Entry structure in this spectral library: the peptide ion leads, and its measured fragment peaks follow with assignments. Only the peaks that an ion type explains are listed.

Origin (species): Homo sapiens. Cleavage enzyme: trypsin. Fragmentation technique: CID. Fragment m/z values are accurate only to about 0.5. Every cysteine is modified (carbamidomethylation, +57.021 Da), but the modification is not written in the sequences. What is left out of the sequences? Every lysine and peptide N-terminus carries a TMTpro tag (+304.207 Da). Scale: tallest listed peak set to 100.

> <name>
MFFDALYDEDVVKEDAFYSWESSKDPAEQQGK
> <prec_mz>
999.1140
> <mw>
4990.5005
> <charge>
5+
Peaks
508.4 = 75.8 y2
509.4 = 20.7 y2 isotope
636.5 = 27.4 y3
764.6 = 20.6 y4
805.3 = 100.0 y9²⁺
892.2 = 66.6 y11²⁺
956.8 = 54.1 y12²⁺
1061.7 = 39.2 y7
1062.7 = 25.0 y7 isotope
1091.9 = 52.5 b13²⁺
1156.4 = 29.0 b14²⁺
1176.7 = 57.5 y8
1177.8 = 37.1 y8 isotope
1213.9 = 31.6 b15²⁺
1323.2 = 57.9 b17²⁺
$$$$
Reliability: firm